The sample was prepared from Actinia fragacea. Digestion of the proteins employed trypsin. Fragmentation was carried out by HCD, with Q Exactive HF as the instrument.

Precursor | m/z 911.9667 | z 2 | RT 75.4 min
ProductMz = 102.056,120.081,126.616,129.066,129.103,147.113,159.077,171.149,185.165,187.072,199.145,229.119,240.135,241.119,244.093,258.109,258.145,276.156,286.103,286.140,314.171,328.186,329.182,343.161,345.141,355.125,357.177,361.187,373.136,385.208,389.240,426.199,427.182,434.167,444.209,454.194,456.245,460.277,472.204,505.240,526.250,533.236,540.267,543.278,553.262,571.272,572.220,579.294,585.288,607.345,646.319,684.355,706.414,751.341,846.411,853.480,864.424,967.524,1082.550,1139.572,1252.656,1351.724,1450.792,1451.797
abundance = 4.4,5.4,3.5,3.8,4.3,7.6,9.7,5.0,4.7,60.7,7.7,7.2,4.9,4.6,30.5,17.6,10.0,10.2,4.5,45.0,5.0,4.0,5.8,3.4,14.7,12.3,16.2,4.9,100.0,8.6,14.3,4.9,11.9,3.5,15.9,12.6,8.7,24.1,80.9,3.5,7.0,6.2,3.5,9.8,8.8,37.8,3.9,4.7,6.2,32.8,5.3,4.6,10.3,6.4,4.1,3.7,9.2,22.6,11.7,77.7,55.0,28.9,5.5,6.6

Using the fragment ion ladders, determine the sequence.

The precursor at m/z 911.9667, charge 2+, has a neutral mass of 1821.919 Da.

y series read C-terminus first; origin at water plus a proton (19.018):
y1 147.113: +128.095 = K
y2 276.156: +129.043 = E
y3 389.240: +113.084 = L/I
y4 460.277: +71.037 = A
y5 607.345: +147.068 = F
y6 706.414: +99.069 = V
y7 853.480: +147.066 = F
y? 967.524: +114.044 = maybe N, or G + G
y? 1082.550: +115.026 = D
y? 1139.572: +57.022 = G
y? 1252.656: +113.084 = L/I
y? 1351.724: +99.068 = V
y? 1450.792: +99.068 = V
End of the y ladder to MH+: 372.13 = an unread stretch

b series, read from the N-terminus, starting from a proton (1.007):
b? 187.072: +186.065 = a gap consistent with W, or A + D, or E + G
b? 244.093: +57.021 = G
b? 373.136: +129.043 = E
b? 472.204: +99.068 = V
b? 571.272: +99.068 = V
b? 684.355: +113.083 = L/I

These singly charged ions give only part of the sequence: <gap 186.065>GEVVLGD<gap 114.044>FVFALEK. Any L could be I.

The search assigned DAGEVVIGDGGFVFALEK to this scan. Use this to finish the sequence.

The gap of 186.065 is DA, calculated 186.064.
The gap of 114.044 is GG, calculated 114.043.
The whole peptide comes to 1821.915 Da, against 1821.919 measured.

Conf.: confident
Annotated peaks:
y1: 147.113
y2: 276.156
y3: 389.240
y4: 460.277
y5: 607.345
y6: 706.414
y7: 853.480
y9: 967.524
y10: 1082.550
y11: 1139.572
y12: 1252.656
y13: 1351.724
y14: 1450.792
b2: 187.072
b3: 244.093
b4: 373.136
b5: 472.204
b6: 571.272
b7: 684.355
y1-H2O: 129.103
y2-H2O: 258.145
b4-H2O: 355.125
b5-H2O: 454.194
b6-H2O: 553.262
a2: 159.077
a4: 345.141
a5: 444.209
a6: 543.278
internal AG: 129.066
internal VV-CO: 171.149
internal VV: 199.145
internal EV: 229.119
internal AGE: 258.109
internal GEV: 286.140
internal ALE: 314.171
internal EVV: 328.186
internal IGDG: 343.161
internal AGEV: 357.177
internal GGFV: 361.187
internal GEVV: 385.208
immonium E: 102.056
immonium F: 120.081
y14 iso1: 1451.797